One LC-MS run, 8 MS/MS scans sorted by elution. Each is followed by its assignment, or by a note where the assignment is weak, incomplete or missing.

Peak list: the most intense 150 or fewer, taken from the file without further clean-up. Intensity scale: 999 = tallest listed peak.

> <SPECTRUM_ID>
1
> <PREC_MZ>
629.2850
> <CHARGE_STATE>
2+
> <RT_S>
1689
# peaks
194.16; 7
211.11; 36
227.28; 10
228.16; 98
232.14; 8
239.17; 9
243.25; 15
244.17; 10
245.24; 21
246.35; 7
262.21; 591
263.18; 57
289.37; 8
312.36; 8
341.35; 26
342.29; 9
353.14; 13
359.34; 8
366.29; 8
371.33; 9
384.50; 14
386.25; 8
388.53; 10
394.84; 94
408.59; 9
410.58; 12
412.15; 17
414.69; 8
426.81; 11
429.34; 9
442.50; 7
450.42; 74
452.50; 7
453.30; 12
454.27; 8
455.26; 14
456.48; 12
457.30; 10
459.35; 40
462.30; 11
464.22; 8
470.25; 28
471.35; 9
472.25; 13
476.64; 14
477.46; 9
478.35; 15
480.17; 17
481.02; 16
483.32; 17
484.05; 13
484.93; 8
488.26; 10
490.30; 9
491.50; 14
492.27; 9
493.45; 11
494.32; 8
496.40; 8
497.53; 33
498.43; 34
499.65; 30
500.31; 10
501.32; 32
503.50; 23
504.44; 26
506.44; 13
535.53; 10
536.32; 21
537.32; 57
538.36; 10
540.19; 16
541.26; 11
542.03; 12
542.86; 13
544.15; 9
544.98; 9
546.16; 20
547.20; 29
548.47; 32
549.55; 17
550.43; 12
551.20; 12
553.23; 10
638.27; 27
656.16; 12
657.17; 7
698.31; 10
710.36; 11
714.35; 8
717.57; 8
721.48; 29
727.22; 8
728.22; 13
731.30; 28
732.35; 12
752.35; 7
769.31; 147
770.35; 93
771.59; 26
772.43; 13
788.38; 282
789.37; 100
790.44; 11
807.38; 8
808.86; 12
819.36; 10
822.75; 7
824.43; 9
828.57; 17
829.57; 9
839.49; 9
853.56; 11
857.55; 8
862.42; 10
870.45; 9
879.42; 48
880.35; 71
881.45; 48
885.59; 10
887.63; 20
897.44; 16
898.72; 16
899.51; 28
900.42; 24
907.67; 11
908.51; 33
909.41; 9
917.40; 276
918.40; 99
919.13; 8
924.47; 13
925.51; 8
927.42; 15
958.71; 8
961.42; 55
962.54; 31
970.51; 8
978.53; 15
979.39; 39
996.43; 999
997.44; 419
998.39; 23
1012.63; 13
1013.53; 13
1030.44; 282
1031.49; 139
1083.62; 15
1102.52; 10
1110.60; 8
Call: VQIEGH[+57.0215]C[+57.0215]DSR 0.90
Modified residues: carbamidomethylation on H6 and carbamidomethylation on C7; Species: Bdellovibrio bacteriovorus; Precursor neutral mass: 1256.555 Da
Peak annotations: 996.43 = b8, 262.21 = y2, 997.44 = b8 13C, 788.38 = y6, 1030.44 = y8, 917.40 = y7, 1031.49 = y8 13C, 789.37 = y6 13C, 918.40 = y7 13C, 228.16 = b2, 394.84 = y6 2+, 537.32 = y4, 881.45 = b7, 459.35 = y7 2+, 979.39 = b8-NH3, 211.11 = b2-NH3, 721.48 = b6, 470.25 = b4, 731.30 = y5, 899.51 = y7-H2O, 341.35 = b3, 245.24 = y2-NH3, 732.35 = y5 13C, 538.36 = y4 13C, 471.35 = b4 13C

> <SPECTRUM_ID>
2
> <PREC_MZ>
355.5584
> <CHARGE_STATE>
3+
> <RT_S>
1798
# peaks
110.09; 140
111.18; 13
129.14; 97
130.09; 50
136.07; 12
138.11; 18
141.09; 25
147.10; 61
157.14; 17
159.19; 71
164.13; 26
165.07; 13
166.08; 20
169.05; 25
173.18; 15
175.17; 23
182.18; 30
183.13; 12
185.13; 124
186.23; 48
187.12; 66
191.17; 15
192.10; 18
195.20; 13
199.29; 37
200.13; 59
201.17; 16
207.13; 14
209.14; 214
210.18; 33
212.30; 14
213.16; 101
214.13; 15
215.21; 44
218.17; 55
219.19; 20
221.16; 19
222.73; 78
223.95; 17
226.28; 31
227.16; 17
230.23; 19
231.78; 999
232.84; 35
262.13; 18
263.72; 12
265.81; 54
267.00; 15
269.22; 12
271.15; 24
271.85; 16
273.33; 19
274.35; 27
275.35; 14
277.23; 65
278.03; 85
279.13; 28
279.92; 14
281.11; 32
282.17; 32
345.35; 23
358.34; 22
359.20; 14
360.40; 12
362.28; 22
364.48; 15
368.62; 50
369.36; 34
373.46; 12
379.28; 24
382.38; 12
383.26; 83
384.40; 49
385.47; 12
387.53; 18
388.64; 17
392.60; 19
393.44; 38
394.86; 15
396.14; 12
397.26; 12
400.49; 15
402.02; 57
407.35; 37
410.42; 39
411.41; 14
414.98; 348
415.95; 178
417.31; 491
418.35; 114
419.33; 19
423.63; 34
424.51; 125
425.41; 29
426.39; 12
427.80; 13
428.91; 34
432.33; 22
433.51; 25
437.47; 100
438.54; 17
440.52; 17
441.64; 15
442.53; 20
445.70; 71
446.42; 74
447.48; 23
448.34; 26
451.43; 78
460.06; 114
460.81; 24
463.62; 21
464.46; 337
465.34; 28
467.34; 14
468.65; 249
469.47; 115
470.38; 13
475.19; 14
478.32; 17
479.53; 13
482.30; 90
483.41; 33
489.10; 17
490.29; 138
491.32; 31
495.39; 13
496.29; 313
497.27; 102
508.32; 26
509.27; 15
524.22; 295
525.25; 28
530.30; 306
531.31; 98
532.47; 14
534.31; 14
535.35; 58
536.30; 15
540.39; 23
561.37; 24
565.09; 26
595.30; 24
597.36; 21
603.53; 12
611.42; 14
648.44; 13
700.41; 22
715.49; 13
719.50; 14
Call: HVIK[+57.0215]LAQAK 0.85
Modified residues: carbamidomethylation on K4; Species: Bdellovibrio bacteriovorus; Precursor neutral mass: 1063.653 Da
Peak annotations: 417.31 = y4, 414.98 = y7 2+, 464.46 = y8 2+, 530.30 = y5, 209.14 = y4 2+ or a2, 424.51 = b7 2+, 418.35 = y4 13C, 460.06 = b8 2+, 531.31 = y5 13C, 129.14 = y1-H2O, 147.10 = y1, 535.35 = b4, 218.17 = y2, 536.30 = b4 13C

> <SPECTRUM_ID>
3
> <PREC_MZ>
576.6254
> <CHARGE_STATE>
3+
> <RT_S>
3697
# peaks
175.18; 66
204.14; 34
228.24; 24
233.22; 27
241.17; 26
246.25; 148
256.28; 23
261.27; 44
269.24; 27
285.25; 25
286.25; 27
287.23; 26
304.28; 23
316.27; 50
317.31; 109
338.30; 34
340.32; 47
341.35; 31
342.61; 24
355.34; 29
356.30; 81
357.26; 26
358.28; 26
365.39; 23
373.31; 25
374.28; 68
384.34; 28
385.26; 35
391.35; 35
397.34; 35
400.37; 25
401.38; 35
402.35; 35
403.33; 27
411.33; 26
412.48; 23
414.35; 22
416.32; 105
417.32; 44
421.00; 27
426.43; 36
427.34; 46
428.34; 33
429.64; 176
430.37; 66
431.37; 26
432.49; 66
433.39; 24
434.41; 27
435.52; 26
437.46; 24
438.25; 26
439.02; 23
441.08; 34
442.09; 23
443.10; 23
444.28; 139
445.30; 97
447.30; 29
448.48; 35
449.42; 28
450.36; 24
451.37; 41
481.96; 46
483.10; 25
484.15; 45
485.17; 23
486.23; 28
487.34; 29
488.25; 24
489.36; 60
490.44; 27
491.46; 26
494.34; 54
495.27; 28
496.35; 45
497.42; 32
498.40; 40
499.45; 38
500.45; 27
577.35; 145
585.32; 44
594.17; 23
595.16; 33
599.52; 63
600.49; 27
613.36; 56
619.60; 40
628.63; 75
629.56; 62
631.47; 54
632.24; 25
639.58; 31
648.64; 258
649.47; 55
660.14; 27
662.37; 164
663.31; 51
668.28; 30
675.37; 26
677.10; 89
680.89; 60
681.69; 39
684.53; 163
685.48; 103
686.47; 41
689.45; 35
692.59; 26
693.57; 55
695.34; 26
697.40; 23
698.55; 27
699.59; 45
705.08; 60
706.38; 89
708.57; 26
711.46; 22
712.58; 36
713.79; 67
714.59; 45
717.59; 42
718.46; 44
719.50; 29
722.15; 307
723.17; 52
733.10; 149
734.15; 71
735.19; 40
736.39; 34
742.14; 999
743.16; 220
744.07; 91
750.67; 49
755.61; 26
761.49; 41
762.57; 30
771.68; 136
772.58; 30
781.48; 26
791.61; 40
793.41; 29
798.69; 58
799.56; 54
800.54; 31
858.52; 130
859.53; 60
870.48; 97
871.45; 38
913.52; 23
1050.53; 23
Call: N[+0.9840]AVFHDGKPVTAEDVK 0.70
Precursor neutral mass: 1726.854 Da
Peak annotations: 742.14 = b14 2+, 722.15 = y13 2+, 648.64 = y12 2+, 429.64 = y8 2+, 662.37 = y6, 684.53 = b13 2+, 733.10 = b14-H2O 2+, 246.25 = y2, 771.68 = y14 2+, 858.52 = y8, 416.32 = b4-NH3, 870.48 = b8, 356.30 = b10 3+, 859.53 = y8 13C, 663.31 = y6 13C, 761.49 = y7, 871.45 = b8 13C

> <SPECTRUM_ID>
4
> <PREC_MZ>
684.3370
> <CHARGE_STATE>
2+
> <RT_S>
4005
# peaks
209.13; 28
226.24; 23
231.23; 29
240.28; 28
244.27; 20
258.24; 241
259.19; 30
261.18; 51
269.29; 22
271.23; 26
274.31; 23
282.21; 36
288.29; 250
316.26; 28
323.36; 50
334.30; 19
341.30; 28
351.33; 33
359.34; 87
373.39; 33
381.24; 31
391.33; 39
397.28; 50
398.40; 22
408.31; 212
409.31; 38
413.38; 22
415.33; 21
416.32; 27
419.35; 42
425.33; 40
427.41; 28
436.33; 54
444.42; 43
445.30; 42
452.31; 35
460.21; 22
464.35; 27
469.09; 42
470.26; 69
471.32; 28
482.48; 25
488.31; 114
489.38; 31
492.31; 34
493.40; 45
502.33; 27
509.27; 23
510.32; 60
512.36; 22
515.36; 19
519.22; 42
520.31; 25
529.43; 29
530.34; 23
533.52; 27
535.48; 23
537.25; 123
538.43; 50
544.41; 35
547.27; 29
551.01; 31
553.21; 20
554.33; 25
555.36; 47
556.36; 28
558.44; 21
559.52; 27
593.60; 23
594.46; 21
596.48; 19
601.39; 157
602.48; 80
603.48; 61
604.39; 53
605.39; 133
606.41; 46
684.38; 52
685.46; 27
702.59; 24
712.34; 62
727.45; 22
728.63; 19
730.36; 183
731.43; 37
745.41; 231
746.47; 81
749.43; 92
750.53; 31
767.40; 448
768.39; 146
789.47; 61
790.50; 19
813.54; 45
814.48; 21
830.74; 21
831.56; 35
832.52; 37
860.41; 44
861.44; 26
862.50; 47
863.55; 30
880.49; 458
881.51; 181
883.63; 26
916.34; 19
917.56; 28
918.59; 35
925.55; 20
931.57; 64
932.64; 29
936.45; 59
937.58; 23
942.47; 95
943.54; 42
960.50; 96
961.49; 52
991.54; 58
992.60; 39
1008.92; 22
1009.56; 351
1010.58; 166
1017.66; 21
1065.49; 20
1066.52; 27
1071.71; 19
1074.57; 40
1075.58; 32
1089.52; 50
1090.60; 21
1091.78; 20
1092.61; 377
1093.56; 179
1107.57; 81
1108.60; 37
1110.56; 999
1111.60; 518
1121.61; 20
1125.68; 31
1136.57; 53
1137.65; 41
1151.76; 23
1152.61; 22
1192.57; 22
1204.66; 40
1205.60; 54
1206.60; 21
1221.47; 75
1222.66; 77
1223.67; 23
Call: AK[+58.0055]TELETEFNK 0.75
Precursor neutral mass: 1366.659 Da
Peak annotations: 1110.56 = y9, 1111.60 = y9 13C, 880.49 = y7, 767.40 = y6, 1092.61 = y9-H2O, 1009.56 = y8, 258.24 = b2, 408.31 = y3, 730.36 = b6, 881.51 = y7 13C, 1010.58 = y8 13C, 601.39 = b5, 768.39 = y6 13C, 537.25 = y4, 488.31 = b4, 960.50 = b8, 942.47 = b8-H2O, 749.43 = y6-H2O, 359.34 = b3, 1107.57 = b9, 602.48 = b5 13C, 470.26 = b4-H2O, 991.54 = y8-H2O, 961.49 = b8 13C, 261.18 = y2, 538.43 = y4 13C, 1089.52 = b9-H2O, 862.50 = y7-H2O, 409.31 = y3 13C, 731.43 = b6 13C, 1108.60 = b9 13C, 489.38 = b4 13C, 750.53 = y6-H2O 13C, 341.30 = b3-H2O

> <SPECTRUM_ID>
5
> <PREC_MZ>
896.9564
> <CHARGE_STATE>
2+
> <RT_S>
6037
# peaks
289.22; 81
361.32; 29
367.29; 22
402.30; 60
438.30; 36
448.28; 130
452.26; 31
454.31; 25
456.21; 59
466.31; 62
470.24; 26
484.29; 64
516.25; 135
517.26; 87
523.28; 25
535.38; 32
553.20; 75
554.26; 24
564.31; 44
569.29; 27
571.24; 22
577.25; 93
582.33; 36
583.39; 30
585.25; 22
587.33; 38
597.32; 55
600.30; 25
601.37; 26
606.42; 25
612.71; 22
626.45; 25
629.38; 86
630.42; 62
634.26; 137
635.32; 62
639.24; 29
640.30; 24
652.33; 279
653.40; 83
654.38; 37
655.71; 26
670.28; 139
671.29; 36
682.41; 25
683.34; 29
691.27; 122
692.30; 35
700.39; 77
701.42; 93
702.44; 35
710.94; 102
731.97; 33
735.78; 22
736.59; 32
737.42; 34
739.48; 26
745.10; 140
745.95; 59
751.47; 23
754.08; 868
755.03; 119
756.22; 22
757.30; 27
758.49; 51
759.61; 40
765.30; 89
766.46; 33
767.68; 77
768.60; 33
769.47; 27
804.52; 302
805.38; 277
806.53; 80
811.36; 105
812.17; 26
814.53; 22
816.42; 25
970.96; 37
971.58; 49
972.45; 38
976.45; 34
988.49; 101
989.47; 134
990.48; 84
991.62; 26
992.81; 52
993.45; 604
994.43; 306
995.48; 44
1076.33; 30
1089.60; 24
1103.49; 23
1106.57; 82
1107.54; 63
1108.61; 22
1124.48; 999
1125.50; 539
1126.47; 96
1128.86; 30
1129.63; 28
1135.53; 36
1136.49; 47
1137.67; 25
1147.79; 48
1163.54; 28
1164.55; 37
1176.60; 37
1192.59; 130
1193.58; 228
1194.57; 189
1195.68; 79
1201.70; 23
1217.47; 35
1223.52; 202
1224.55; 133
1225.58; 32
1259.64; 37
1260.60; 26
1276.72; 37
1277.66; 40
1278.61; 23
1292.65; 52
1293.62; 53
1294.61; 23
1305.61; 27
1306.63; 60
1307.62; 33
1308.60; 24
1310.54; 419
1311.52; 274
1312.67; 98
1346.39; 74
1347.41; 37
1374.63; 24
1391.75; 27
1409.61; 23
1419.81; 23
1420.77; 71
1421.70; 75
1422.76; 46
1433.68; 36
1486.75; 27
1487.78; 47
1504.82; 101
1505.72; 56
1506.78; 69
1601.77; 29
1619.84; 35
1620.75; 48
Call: TASINLGM[+15.9949]N[+0.9840]SSALNIGGR 0.85
Modified residues: oxidation on M8 and deamidation on N9; Species: Bdellovibrio bacteriovorus; Precursor neutral mass: 1791.898 Da
Peak annotations: 804.52 = b8, 1193.58 = y12, 1194.57 = y12 13C, 516.25 = y5, 989.47 = y10, 811.36 = y16 2+, 710.94 = y14 2+, 1504.82 = b15, 988.49 = b10-H2O, 629.38 = y6, 990.48 = y10 13C, 289.22 = y3, 700.39 = y7, 1421.70 = y14 13C, 1420.77 = y14, 402.30 = y4, 1306.63 = y13, 1505.72 = b15 13C, 971.58 = y10-H2O, 1620.75 = y16, 1487.78 = b15-NH3, 1277.66 = b13, 1164.55 = b12, 1259.64 = b13-H2O, 582.33 = b6-H2O, 1307.62 = y13 13C, 1601.77 = b17-NH3, 683.34 = y7-NH3, 1486.75 = b15-H2O, 1391.75 = b14, 470.24 = b5-NH3, 600.30 = b6, 682.41 = y7-H2O, 1374.63 = b14-NH3, 1278.61 = b13 13C

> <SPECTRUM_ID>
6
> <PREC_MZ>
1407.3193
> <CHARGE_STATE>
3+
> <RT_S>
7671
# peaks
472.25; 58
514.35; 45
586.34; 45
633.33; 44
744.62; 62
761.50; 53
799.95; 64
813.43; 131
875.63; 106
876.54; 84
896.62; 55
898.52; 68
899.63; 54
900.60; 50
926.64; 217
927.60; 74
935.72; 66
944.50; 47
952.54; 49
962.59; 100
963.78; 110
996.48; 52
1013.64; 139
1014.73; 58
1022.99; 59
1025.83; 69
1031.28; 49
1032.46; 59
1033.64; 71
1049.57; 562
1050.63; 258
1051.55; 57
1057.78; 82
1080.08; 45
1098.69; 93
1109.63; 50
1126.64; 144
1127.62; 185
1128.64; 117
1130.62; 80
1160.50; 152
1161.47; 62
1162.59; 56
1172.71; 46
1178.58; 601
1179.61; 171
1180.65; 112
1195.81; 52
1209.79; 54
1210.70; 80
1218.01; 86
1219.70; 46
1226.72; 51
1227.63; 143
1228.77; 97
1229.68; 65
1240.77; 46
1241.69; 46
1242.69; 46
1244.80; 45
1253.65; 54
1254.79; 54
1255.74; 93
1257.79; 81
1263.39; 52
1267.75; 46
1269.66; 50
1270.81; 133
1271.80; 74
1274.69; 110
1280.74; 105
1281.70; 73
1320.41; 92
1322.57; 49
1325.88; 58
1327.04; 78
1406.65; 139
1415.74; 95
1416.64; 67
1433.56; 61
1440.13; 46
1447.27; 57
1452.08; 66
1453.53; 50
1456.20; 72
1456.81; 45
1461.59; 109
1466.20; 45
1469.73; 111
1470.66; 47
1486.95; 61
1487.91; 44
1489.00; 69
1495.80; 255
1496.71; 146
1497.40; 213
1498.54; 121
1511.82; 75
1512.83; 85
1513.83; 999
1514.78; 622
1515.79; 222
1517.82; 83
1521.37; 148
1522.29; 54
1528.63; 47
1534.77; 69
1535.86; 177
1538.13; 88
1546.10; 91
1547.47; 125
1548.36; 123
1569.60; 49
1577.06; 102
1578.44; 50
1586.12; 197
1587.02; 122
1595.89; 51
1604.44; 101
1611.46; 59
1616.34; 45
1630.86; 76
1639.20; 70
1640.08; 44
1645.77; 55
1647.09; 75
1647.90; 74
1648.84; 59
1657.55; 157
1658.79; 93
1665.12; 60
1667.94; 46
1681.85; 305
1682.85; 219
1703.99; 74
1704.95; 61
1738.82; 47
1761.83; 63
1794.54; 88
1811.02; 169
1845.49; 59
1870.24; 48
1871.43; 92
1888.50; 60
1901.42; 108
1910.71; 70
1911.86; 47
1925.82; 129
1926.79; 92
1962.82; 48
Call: REDGQINLSLTAGGTPGAMDFYN[+0.9840]EFQDIESSNQTEQQK 0.55 or REDGQINLSLTAGGTPGAMDFYNEFQ[+0.9840]DIESSNQTEQQK 0.10 or REDGQINLSLTAGGTPGAMDFYNEFQDIESSNQTEQQK as its M+1 isotope 0.10 or REDGQINLSLTAGGTPGAMDFYNEFQDIESSN[+0.9840]QTEQQK 0.05
Species: Bdellovibrio bacteriovorus; Precursor neutral mass: 4218.936 Da
Peak annotations (first sequence): 1513.83 = b15, 1514.78 = b15 13C, 1178.58 = y10, 1049.57 = y9, 1681.85 = y14, 1050.63 = y9 13C, 1495.80 = b15-H2O, 1682.85 = y14 13C, 926.64 = b19-H2O 2+ or b8, 1497.40 = y27 2+, 1179.61 = y10 13C, 1811.02 = y15, 1160.50 = y10-H2O, 1496.71 = b15-H2O 13C, 1126.64 = b10, 1227.63 = b11, 1013.64 = b9, 813.43 = b7, 1925.82 = y16, 1274.69 = y11-NH3, 963.78 = y16 2+, 1461.59 = y26 2+, 875.63 = y7, 1280.74 = b12-H2O, 1604.44 = y29 2+, 962.59 = y8, 1228.77 = b11 13C, 1098.69 = a10, 1926.79 = y16 13C, 1794.54 = b33 2+, 1512.83 = b28-H2O 2+, 1517.82 = y13-NH3, 1057.78 = b21-H2O 2+, 1210.70 = b11-NH3, 1534.77 = y13, 935.72 = b19 2+, 1161.47 = y10-H2O 13C, 1014.73 = b9 13C, 761.50 = y6, 944.50 = y8-H2O, 1667.94 = b17, 514.35 = y4-H2O, 586.34 = b5, 633.33 = y5

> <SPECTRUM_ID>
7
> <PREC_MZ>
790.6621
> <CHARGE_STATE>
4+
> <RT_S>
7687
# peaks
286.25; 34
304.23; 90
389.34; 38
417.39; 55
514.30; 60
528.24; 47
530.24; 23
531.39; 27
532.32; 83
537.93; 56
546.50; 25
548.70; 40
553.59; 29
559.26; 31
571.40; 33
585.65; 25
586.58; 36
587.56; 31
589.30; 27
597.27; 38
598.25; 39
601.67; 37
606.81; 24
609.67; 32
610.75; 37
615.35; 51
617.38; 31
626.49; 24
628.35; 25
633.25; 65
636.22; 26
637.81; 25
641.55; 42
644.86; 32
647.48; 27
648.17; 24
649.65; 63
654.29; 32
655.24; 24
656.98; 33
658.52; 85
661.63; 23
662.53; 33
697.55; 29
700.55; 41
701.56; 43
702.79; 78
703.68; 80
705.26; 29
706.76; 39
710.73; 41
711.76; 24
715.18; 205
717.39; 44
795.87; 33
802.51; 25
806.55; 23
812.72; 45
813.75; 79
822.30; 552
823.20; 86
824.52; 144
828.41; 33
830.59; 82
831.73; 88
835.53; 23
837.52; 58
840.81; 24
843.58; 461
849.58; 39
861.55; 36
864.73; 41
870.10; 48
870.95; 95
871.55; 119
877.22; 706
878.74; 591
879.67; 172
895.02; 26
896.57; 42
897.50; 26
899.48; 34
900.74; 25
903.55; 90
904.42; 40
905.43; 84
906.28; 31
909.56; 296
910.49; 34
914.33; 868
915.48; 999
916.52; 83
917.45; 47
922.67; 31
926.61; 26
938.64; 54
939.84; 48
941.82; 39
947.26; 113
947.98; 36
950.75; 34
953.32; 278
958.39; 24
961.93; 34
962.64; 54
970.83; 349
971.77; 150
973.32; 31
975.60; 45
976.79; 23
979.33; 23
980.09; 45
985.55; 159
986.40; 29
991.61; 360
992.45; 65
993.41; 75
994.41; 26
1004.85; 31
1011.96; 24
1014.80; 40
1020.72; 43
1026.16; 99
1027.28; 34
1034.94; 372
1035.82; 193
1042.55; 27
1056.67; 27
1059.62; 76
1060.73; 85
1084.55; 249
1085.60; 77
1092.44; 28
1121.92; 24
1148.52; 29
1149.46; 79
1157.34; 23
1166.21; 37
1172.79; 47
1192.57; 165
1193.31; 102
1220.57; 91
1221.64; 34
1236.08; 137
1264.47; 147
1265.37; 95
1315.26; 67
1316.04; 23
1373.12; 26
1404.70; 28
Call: TSDLDTGSSEVQIALLTAK[+57.0215]INDLTNHFAK 0.70
Precursor neutral mass: 3158.619 Da
Peak annotations: 915.48 = y25 3+, 914.33 = y16 2+, 877.22 = y24 3+, 878.74 = y15 2+, 822.30 = y14 2+, 843.58 = y23 3+, 1034.94 = y18 2+, 991.61 = y27 3+, 970.83 = y17 2+, 1084.55 = y19 2+, 715.18 = y12 2+, 1192.57 = y21 2+ or a12, 1264.47 = y23 2+, 1236.08 = y22 2+, 1220.57 = b12, 304.23 = b3, 532.32 = b5, 830.59 = y7, 1059.62 = y9, 993.41 = b10, 633.25 = b6, 717.39 = y6, 1221.64 = b12 13C, 1404.70 = b14, 1092.44 = b11, 994.41 = b10 13C

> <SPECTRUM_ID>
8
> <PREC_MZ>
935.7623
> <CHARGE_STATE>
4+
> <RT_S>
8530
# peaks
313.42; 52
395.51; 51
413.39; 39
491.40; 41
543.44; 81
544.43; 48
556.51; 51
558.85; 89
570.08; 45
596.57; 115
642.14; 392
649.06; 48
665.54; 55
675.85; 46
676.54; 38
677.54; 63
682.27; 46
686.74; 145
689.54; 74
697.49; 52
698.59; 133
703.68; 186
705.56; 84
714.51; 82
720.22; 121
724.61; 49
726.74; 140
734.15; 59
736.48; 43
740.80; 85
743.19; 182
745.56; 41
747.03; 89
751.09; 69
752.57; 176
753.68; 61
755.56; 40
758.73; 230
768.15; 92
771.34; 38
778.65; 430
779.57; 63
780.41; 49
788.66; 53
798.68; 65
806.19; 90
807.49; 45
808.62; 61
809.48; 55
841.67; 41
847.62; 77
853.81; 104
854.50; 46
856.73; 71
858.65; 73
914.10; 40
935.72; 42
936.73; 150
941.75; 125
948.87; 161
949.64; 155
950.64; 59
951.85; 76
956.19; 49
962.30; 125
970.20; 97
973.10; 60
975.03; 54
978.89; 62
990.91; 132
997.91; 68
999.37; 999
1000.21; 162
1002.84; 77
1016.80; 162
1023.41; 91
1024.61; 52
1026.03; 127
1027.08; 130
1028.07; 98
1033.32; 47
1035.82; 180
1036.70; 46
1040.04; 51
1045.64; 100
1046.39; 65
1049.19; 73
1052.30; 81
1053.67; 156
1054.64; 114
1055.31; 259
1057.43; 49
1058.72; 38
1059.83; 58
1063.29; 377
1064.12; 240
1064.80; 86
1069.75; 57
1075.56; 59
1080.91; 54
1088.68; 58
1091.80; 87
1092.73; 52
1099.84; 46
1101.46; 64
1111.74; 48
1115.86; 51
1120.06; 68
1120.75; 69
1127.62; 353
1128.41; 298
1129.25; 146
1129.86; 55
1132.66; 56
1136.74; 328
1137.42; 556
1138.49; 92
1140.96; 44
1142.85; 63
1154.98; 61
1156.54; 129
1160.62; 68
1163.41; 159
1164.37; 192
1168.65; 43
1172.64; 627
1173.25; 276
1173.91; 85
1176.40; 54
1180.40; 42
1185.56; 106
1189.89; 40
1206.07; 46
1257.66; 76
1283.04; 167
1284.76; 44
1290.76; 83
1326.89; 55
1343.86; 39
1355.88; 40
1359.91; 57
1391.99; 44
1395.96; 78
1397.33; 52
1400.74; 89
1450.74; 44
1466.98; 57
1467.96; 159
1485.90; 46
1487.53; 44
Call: RIEEIVTVIDDIAFQTNLLALN[+0.9840]AAVEAARAGEQGK 0.40 or RIEEIVTVIDDIAFQTNLLALNAAVEAARAGEQGK as its M+1 isotope 0.25 or RIEEIVTVIDDIAFQTN[+0.9840]LLALNAAVEAARAGEQGK 0.10 or RIEEIVTVIDDIAFQTNLLALNAAVEAARAGEQ[+0.9840]GK 0.05
Precursor neutral mass: 3739.020 Da
Peak annotations (first sequence): 999.37 = y20 2+, 1172.64 = y23 2+, 1137.42 = y22 2+, 1063.29 = y21 2+, 758.73 = y22 3+, 1035.82 = b9-H2O, 1016.80 = y10, 1467.96 = b13, 1053.67 = b9, 1054.64 = b9 13C, 1400.74 = y27 2+, 1485.90 = y15, 841.67 = b7, 745.56 = y7

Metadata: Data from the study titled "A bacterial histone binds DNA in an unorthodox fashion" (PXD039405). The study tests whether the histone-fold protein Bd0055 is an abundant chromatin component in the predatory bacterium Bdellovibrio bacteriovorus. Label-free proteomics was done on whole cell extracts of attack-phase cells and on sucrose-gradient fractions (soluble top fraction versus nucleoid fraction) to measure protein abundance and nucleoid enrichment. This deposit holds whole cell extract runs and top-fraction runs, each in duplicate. Sample details: organism: Bdellovibrio bacteriovorus; material: cells; extract: sucrose gradient top fraction (soluble cytosolic proteins); method: LTQ Orbitrap Velos, CID, 120 min stepped gradient. The protein sample was treated with trypsin for digestion. For these spectra the fragmentation method was CID. MS2 resolution: low (0.5 m/z tolerance).